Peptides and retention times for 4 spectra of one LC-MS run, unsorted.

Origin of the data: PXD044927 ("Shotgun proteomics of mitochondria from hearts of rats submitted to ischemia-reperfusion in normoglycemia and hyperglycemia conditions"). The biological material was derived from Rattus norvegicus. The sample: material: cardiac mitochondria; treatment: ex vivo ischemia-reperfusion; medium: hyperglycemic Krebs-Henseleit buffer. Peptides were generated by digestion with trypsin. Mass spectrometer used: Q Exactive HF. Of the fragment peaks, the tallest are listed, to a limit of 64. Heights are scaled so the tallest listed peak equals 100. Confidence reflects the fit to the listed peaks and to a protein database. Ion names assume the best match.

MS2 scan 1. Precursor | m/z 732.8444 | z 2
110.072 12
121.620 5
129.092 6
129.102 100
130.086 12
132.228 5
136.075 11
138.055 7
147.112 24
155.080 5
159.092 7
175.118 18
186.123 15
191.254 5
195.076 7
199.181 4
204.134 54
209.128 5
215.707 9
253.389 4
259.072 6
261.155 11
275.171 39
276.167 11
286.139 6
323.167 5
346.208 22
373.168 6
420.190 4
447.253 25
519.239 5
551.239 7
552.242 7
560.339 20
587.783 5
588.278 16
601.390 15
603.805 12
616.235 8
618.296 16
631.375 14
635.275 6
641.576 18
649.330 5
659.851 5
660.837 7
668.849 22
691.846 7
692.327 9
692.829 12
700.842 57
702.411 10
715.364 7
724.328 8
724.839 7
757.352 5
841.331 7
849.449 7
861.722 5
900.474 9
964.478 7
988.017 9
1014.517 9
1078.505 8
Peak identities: y1-18 at 129.102; y1-17 at 130.086; y1 at 147.112; y2-18 at 186.123; b2-64 at 195.076; y2 at 204.134; b2 at 259.072; y3 at 275.171; y4 at 346.208; y5 at 447.253; b10-18(2+) at 551.239; b5-64 at 552.242; y6 at 560.339; y12(2+) at 603.805; b5 at 616.235; y7 at 631.375; parent-64(2+) at 700.842; y8 at 702.411; parent-17(2+) at 724.328; y9 at 849.449; y10-64 at 900.474; y10 at 964.478; y11-64 at 1014.517; y11 at 1078.505
Putative IDs:
1. [-17.0265]-QM[+15.9949]KNDM[+15.9949]AALTAAGK (confident)
Elution time: 20.6 minutes

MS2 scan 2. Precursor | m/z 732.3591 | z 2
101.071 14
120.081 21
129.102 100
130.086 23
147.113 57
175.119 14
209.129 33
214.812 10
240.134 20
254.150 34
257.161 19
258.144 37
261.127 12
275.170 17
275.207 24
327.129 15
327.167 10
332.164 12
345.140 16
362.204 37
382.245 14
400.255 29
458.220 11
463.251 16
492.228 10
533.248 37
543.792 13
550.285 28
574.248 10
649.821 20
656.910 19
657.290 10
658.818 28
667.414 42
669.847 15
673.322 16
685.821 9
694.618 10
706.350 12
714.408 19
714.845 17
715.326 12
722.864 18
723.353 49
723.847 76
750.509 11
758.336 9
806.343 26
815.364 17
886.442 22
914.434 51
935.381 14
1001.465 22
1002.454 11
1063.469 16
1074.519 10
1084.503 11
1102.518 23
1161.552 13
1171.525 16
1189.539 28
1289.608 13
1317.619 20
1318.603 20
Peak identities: imm Q at 101.071; y1-18 at 129.102; y1-17 at 130.086; y1 at 147.113; y2-18 at 257.161; y2-17 at 258.144; y2 at 275.170; y3 at 362.204; y4 at 463.251; b9-18(2+) at 492.228; y10(2+) at 533.248; y5 at 550.285; b5 at 657.290; parent-18(2+) at 723.353; parent-17(2+) at 723.847; b6 at 758.336; b7 at 815.364; a8 at 886.442; b8 at 914.434; b9 at 1001.465; a10 at 1074.519; b10-18 at 1084.503; b10 at 1102.518; a11 at 1161.552; b11-18 at 1171.525; b11 at 1189.539; a12 at 1289.608; b12 at 1317.619
Putative IDs:
1. NQREETGVSTSQK (confident)
Elution time: 4.0 minutes

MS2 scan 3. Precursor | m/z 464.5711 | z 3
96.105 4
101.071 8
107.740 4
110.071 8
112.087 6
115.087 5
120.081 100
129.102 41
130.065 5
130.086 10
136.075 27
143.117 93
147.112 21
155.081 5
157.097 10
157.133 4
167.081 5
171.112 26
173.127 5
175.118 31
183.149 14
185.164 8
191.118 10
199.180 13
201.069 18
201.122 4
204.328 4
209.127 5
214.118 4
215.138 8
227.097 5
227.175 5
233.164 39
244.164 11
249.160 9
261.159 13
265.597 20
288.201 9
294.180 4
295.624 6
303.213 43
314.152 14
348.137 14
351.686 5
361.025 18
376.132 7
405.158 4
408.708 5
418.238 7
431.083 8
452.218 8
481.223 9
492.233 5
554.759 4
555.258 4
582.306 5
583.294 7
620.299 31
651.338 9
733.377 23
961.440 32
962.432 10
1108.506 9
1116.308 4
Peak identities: imm R-17 at 112.087; imm F at 120.081; a2 at 143.117; b2 at 171.112; LS-28 internal at 173.127; y1 at 175.118; LS internal at 201.122; LF-28 internal at 233.164; LF internal at 261.159; y2 at 303.213; FC[+125.0477]-28 internal at 348.137; FC[+125.0477] internal at 376.132; y3 at 418.238; y7(2+) at 481.223; y8(2+) at 554.759; y8(2+) isotope at 555.258; y5 at 620.299; y6 at 733.377; y7 at 961.440; y8 at 1108.506
Putative IDs:
1. AVLFC[+125.0477]LSDDKR (confident)
Elution time: 57.7 minutes

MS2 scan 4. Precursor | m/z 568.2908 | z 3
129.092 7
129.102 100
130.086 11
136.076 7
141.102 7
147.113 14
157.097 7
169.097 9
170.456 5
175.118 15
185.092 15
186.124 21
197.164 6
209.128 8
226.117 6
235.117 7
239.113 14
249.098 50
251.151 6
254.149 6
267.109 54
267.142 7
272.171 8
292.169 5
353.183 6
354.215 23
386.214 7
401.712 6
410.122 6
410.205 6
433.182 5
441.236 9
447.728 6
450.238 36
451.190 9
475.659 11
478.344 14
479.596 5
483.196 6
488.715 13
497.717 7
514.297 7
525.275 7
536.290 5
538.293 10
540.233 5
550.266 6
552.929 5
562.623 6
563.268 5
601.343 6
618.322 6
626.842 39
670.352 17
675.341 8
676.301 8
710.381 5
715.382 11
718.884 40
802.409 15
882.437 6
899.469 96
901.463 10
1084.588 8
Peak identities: PA-28 internal at 141.102; PS-28 internal at 157.097; PA internal at 169.097; y1 at 175.118; PS internal at 185.092; GK internal at 186.124; PAG internal at 226.117; HP internal at 235.117; a2 at 239.113; b2-18 at 249.098; b2 at 267.109; y2 at 272.171; y5-18(2+) at 292.169; PSPA internal at 353.183; PAGK internal at 354.215; y3 at 386.214; y7(2+) at 401.712; PSPAG internal at 410.205; b4-18 at 433.182; y8-18(2+) at 441.236; y8(2+) at 450.238; b4 at 451.190; y15(3+) at 525.275; parent-17(3+) at 562.623; y5 at 601.343; y12-17(2+) at 618.322; y12(2+) at 626.842; y13(2+) at 670.352; b7 at 676.301; y14-17(2+) at 710.381; y6 at 715.382; y14(2+) at 718.884; y7 at 802.409; y8-17 at 882.437; y8 at 899.469; b9 at 901.463; y10 at 1084.588
Putative IDs:
1. [+42.0106]-SHPSPAGKPSNSKNPR (confident)
Elution time: 4.0 minutes